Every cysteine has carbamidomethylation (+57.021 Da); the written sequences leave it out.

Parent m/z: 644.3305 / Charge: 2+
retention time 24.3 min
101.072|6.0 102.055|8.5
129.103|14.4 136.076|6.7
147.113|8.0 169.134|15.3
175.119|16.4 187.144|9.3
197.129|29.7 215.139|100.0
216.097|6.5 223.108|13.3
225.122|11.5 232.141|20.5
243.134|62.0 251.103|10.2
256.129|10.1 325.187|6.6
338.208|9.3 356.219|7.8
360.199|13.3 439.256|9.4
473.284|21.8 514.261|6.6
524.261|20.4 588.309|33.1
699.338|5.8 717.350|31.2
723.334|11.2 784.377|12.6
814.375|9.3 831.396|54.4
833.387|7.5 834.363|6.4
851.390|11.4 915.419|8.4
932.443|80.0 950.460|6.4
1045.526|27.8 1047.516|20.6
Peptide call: ELLTNEDLQGR
Confidence: 0.99
Protein: Protein arginine N-methyltransferase 7 (PRMT7, Q9NVM4)
Position in protein: 460-470
Precursor neutral mass: 1286.646 Da
Stretches of unproven order: E1-L2
Assigned peaks: y_1 = 175.119; y_2 = 232.141; y_3 = 360.199; y_4 = 473.284; y_5 = 588.309; y_6 = 717.350; y_7 = 831.396; y_8 = 932.443; y_9 = 1045.526; b_2 = 243.134; b_3 = 356.219; y_6-H2O = 699.338; y_7-NH3 = 814.375; y_8-NH3 = 915.419; y_9-H2O++ = 514.261; b_2-H2O = 225.122; b_3-H2O = 338.208; b_4-H2O = 439.256; a_1 = 102.055; a_2 = 215.139; int(TN) = 216.097; imm Q = 101.072

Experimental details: Material from Homo sapiens was analysed. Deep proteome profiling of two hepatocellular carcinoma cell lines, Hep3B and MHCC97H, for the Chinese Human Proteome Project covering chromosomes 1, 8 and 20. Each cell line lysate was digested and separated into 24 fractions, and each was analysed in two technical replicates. Experimental condition: run type: fraction series; strain: Hep3B; material: cells; health: hepatocellular carcinoma; method: Q Exactive, data-dependent LC-MS/MS; fraction: fraction 19. Fragmented using HCD.